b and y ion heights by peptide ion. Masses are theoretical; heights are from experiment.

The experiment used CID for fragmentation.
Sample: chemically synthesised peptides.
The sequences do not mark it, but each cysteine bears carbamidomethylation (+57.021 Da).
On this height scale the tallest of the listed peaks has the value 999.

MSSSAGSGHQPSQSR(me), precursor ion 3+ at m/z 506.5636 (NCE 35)
219.08 130 b2
294.66 30 y5++
306.11 10 b3
358.69 20 y6++
393.14 30 b4
427.22 20 y7++
455.73 90 y8++
464.18 160 b5
465.69 100 b10++
491.26 50 y4
499.24 110 y9++
521.20 30 b6
527.75 559 y10++
563.27 330 y11++
588.31 90 y5
606.79 170 y12++
608.23 20 b7
621.76 10 b13++
650.31 729 y13++
693.82 999 y14++
716.37 10 y6
802.31 10 b9

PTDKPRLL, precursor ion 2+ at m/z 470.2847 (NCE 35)
199.11 119 b2
245.19 24 y2
314.13 452 b3
348.20 71 b6++
371.23 119 y6++
401.29 24 y3
404.74 309 b7++
421.76 428 y7++
442.23 285 b4
498.34 999 y4
626.43 523 y5
741.46 547 y6
842.51 143 y7

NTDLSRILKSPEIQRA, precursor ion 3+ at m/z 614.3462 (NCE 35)
187.61 20 y3++
216.10 50 b2
246.16 20 y2
331.12 70 b3
344.17 30 b6++
357.20 450 y6++
374.21 80 y3
400.72 210 y7++
444.21 60 b4
457.26 60 b8++
464.76 120 y8++
487.30 280 y4
521.31 120 y9++
531.24 20 b5
564.82 440 b10++
577.85 90 y10++
616.34 40 y5
655.90 30 y11++
677.87 40 b12++
687.34 80 b6
699.41 260 y12++
713.39 999 y6
734.41 20 b13++
755.96 330 y13++
798.44 230 b14++
800.43 829 y7
813.47 679 y14++
863.99 50 y15++
876.49 20 b15++
913.51 400 b8
928.52 140 y8
1041.61 250 y9
1128.64 60 b10

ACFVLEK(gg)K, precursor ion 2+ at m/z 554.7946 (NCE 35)
232.08 350 b2
379.14 420 b3
389.25 330 y2
439.26 60 y6++
478.21 280 b4
518.29 470 y3
519.28 290 y7++
591.30 150 b5
631.38 819 y4
720.34 130 b6
730.45 549 y5
877.51 999 y6
962.48 110 b7